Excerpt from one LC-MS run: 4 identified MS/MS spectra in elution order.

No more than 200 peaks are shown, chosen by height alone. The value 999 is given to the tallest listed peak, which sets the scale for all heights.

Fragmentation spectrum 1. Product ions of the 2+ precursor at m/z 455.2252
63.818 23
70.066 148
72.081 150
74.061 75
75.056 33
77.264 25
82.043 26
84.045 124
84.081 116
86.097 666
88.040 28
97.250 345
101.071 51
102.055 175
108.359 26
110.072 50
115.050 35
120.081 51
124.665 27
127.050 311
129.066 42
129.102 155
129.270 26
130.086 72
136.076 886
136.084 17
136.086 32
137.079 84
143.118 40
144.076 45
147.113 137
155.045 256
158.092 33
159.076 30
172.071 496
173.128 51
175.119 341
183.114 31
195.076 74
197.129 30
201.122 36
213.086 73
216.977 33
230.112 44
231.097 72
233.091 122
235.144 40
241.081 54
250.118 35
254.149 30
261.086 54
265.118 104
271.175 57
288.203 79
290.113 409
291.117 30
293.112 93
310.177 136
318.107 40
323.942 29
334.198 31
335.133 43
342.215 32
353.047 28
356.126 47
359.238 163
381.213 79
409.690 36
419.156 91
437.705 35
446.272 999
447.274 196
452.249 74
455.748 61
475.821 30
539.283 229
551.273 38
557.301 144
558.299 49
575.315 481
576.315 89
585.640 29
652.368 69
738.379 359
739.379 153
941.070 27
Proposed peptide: GNYESALR
Assignment confidence: secure, 99%
Modifications: none | Formula: C38H60N12O14 | Explained intensity: 59%
Assignments:
175.119	y1
288.203	y2
359.238	y3
446.272	y4
575.315	y5
738.379	y6
172.071	b2
335.133	b3
158.092	y1-NH3
271.175	y2-NH3
342.215	y3-NH3
557.301	y5-H2O
155.045	b2-NH3
318.107	b3-NH3
144.076	a2
159.076	int. SA
265.118	int. YE-CO
293.112	int. YE
84.045	Imm-E-H2O
86.097	Imm-L/I
102.055	Imm-E
136.076	Imm-Y
137.079	Imm-Y isotope
447.274	y4 isotope
558.299	y5-H2O isotope
576.315	y5 isotope
739.379	y6 isotope

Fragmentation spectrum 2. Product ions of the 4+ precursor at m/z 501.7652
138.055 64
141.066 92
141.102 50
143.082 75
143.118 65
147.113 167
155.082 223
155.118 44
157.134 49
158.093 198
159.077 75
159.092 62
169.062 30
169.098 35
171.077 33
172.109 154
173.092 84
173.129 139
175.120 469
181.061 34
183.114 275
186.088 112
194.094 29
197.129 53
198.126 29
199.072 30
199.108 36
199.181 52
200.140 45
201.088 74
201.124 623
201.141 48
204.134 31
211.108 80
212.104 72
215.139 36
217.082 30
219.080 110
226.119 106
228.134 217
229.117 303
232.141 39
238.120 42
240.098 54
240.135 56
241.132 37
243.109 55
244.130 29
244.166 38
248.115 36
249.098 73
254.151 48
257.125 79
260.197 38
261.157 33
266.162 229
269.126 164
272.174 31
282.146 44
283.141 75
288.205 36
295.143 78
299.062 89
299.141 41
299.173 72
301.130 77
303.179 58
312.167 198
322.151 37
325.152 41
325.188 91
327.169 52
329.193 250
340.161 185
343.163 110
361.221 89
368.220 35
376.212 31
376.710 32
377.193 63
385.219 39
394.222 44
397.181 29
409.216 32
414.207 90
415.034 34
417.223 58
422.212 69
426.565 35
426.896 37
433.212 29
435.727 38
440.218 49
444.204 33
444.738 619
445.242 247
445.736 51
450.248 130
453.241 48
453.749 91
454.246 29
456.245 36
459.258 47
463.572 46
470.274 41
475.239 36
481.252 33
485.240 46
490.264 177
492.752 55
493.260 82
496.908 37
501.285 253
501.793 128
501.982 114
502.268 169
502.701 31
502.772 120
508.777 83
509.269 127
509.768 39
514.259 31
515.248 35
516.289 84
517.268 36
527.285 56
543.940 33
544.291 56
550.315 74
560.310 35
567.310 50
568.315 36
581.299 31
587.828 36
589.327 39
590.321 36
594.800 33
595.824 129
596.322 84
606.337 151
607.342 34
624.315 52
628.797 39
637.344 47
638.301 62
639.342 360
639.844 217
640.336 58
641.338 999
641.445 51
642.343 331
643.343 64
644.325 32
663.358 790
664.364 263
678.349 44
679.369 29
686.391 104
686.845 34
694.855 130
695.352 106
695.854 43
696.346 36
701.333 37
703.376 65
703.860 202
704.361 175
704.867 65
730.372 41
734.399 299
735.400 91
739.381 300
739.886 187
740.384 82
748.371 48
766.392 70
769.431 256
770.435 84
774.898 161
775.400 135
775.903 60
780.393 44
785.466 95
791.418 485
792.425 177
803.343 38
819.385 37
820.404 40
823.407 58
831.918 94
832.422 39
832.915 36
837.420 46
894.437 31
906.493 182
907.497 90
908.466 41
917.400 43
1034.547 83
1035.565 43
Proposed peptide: LDLNAAESGVQHKPSQPGR
Assignment confidence: secure, 99%
Modifications: none | Formula: C84H138N28O29 | Explained intensity: 53%
Assignments:
175.120	y1
232.141	y2
329.193	y3
544.291	y5
641.338	y6
769.431	y7
385.219	y7²⁺
906.493	y8
453.749	y8²⁺
1034.547	y9
567.310	y10²⁺
595.824	y11²⁺
639.342	y12²⁺
426.565	y12³⁺
703.860	y13²⁺
739.381	y14²⁺
493.260	y14³⁺
774.898	y15²⁺
831.918	y16²⁺
229.117	b2
456.245	b4
527.285	b5
158.093	y1-NH3
312.167	y3-NH3
624.315	y6-NH3
376.212	y7-H2O²⁺
376.710	y7-NH3²⁺
444.738	y8-H2O²⁺
508.777	y9-H2O²⁺
694.855	y13-H2O²⁺
730.372	y14-H2O²⁺
766.392	y15-NH3²⁺
823.407	y16-NH3²⁺
211.108	b2-H2O
509.269	b5-H2O
581.299	b6-NH3
201.124	a2
143.082	int. AA
155.082	int. PG
173.092	int. AE-CO
186.088	int. NA
198.126	int. QP-CO
199.072	int. ES-H2O
200.140	int. LN-CO
201.088	int. AE
217.082	int. ES
226.119	int. QP
228.134	int. LN
244.130	int. SGV
257.125	int. NAA
266.162	int. HK
283.141	int. QPG
299.173	int. LNA
343.163	int. DLN
394.222	int. QHK
422.212	int. GVQH
450.248	int. HKPS
426.896	y12³⁺ isotope
445.242	y8-H2O²⁺ isotope
454.246	y8²⁺ isotope
596.322	y11²⁺ isotope
639.844	y12²⁺ isotope
642.343	y6 isotope
643.343	y6 2nd isotope
695.352	y13-H2O²⁺ isotope
695.854	y13-H2O²⁺ 2nd isotope
704.361	y13²⁺ isotope
704.867	y13²⁺ 2nd isotope
739.886	y14²⁺ isotope
740.384	y14²⁺ 2nd isotope
770.435	y7 isotope
775.400	y15²⁺ isotope
775.903	y15²⁺ 2nd isotope
832.422	y16²⁺ isotope
907.497	y8 isotope

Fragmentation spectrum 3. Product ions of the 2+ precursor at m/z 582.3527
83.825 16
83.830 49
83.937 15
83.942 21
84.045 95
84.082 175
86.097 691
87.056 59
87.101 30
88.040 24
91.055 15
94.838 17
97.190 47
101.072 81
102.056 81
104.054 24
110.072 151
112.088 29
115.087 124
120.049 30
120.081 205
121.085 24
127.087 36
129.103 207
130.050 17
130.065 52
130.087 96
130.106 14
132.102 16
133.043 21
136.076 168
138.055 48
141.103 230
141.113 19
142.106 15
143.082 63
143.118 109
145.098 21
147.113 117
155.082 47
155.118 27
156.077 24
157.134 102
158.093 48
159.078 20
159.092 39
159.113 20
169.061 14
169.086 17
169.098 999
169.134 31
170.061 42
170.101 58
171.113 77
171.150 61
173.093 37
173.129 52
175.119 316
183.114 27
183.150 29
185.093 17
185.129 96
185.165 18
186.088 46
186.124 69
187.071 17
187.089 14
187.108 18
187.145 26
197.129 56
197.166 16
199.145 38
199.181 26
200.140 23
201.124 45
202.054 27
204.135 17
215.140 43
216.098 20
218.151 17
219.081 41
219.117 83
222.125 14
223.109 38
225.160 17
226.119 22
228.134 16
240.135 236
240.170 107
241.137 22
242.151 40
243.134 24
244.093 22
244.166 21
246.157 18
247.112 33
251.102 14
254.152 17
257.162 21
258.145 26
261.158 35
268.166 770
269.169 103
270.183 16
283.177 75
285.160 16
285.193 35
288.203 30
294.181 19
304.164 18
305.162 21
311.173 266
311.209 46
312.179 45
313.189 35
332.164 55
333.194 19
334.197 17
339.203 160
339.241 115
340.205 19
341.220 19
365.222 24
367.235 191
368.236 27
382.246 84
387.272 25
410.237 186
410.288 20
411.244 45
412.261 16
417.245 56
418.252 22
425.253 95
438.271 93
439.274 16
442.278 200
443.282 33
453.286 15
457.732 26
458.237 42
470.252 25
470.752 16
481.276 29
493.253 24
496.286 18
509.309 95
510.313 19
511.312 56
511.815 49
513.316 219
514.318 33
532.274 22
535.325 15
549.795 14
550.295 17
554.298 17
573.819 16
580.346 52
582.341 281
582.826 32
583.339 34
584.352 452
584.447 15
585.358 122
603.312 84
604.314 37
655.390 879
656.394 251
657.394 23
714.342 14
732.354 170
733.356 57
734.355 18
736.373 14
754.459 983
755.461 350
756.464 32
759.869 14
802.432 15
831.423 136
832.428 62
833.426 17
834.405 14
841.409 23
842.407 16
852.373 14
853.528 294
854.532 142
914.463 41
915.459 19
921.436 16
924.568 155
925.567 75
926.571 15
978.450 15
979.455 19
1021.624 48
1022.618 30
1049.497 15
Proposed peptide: AAPAVVAAAPAVR
Assignment confidence: secure, 99%
Modifications: none | Formula: C52H90N16O14 | Explained intensity: 49%
Assignments:
175.119	y1
442.278	y4
513.316	y5
584.352	y6
655.390	y7
754.459	y8
853.528	y9
924.568	y10
1021.624	y11
511.312	y11²⁺
143.082	b2
240.135	b3
311.173	b4
410.237	b5
509.309	b6
580.346	b7
158.093	y1-NH3
257.162	y2-NH3
425.253	y4-NH3
496.286	y5-NH3
222.125	b3-H2O
115.087	a2
283.177	a4
382.246	a5
242.151	int. VAA
268.166	int. PAV
270.183	int. AVV
313.189	int. VAAA
339.203	int. APAV
341.220	int. AVVA
367.235	int. PAVV
438.271	int. PAVVA
112.088	Imm-R-NH3
241.137	b3 isotope
269.169	int. PAV isotope
312.179	b4 isotope
340.205	int. APAV isotope
368.236	int. PAVV isotope
411.244	b5 isotope
439.274	int. PAVVA isotope
443.282	y4 isotope
510.313	b6 isotope
511.815	y11²⁺ isotope
514.318	y5 isotope
585.358	y6 isotope
656.394	y7 isotope
657.394	y7 2nd isotope
755.461	y8 isotope
756.464	y8 2nd isotope
854.532	y9 isotope
925.567	y10 isotope
926.571	y10 2nd isotope
Apparently also in the isolation window: LAM(ox)VEADLER, 2+, precursor 581.80. Ions: b2 185.129, y2 304.164, b3 332.164, y3 417.245, y4 532.274, y5 603.312, y6 732.354, y7 831.423, y9 1049.497

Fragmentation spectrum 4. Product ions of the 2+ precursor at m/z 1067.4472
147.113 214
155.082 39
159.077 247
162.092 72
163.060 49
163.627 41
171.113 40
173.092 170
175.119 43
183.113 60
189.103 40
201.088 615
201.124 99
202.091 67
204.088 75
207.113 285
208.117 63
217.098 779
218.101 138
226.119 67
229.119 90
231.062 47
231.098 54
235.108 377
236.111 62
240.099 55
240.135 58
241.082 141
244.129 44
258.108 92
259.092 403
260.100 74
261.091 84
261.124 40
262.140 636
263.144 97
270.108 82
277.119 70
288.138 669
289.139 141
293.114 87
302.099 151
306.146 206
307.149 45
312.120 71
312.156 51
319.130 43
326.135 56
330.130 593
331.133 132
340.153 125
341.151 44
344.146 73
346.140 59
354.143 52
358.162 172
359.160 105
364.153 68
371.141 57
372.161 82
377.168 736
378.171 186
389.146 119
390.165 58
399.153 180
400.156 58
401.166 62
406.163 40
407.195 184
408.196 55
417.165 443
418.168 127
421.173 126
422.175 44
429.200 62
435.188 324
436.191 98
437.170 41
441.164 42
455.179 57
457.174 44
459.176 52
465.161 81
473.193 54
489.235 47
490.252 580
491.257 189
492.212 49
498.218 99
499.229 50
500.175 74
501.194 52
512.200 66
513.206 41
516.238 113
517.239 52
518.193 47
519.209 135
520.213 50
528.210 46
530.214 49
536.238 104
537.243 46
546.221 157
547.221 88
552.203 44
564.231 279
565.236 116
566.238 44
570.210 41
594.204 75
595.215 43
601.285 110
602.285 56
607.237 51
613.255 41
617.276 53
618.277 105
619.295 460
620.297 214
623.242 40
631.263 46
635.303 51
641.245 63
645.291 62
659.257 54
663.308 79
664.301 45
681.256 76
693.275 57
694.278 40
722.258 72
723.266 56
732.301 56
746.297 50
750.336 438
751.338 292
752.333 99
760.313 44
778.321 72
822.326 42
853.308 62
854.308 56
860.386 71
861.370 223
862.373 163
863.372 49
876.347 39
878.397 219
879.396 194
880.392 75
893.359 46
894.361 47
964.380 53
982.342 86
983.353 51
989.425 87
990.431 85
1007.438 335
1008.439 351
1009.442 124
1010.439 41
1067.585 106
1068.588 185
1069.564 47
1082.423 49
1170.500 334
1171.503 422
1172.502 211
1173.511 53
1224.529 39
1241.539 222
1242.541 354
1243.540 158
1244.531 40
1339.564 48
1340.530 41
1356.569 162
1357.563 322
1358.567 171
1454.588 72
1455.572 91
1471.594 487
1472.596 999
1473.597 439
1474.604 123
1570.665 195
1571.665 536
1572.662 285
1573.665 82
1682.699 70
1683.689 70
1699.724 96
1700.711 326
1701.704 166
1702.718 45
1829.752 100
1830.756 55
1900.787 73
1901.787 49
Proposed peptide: FSAEEVDDAYEQMEIDDK
Assignment confidence: secure, 99%
Modifications: none | Formula: C90H132N20O38S | Explained intensity: 65%
Assignments:
147.113	y1
262.140	y2
377.168	y3
490.252	y4
619.295	y5
750.336	y6
878.397	y7
1007.438	y8
1170.500	y9
1241.539	y10
1356.569	y11
1471.594	y12
1570.665	y13
235.108	b2
306.146	b3
435.188	b4
564.231	b5
778.321	b7
893.359	b8
244.129	y2-H2O
359.160	y3-H2O
601.285	y5-H2O
860.386	y7-H2O
861.370	y7-NH3
989.425	y8-H2O
217.098	b2-H2O
288.138	b3-H2O
546.221	b5-H2O
645.291	b6-H2O
760.313	b7-H2O
207.113	a2
407.195	a4
536.238	a5
159.077	int. SA
173.092	int. AE-CO
201.088	int. AE
201.124	int. EV-CO
229.119	int. EV
231.062	int. DD
231.098	int. EE-CO
240.099	int. EQ-H2O
241.082	int. EE-H2O
258.108	int. EQ
259.092	int. EE
261.091	int. ME
293.114	int. YE
302.099	int. DDA
312.120	int. AEE-H2O
326.135	int. EVD-H2O
330.130	int. AEE
340.153	int. EEV-H2O
344.146	int. EVD
346.140	int. AYE-H2O
358.162	int. EEV
364.153	int. AYE
401.166	int. VDDA
417.165	int. SAEE
421.173	int. YEQ
429.200	int. AEEV
459.176	int. EVDD
465.161	int. DDAY
492.212	int. AYEQ
518.193	int. EQME
202.091	int. AE isotope
208.117	a2 isotope
218.101	b2-H2O isotope
236.111	b2 isotope
263.144	y2 isotope
289.139	b3-H2O isotope
307.149	b3 isotope
331.133	int. AEE isotope
378.171	y3 isotope
408.196	a4 isotope
418.168	int. SAEE isotope
422.175	int. YEQ isotope
436.191	b4 isotope
491.257	y4 isotope
537.243	a5 isotope
547.221	b5-H2O isotope
565.236	b5 isotope
566.238	b5 2nd isotope
602.285	y5-H2O isotope
620.297	y5 isotope
751.338	y6 isotope
862.373	y7-NH3 isotope
863.372	y7-NH3 2nd isotope
879.396	y7 isotope
880.392	y7 2nd isotope
894.361	b8 isotope
990.431	y8-H2O isotope
1008.439	y8 isotope
1009.442	y8 2nd isotope
1010.439	y8 3rd isotope
1171.503	y9 isotope
1172.502	y9 2nd isotope
1173.511	y9 3rd isotope

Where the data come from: Recorded for this sample: material: dried whole insect powder. The protease used was trypsin. The measurements were made on Q Exactive HF.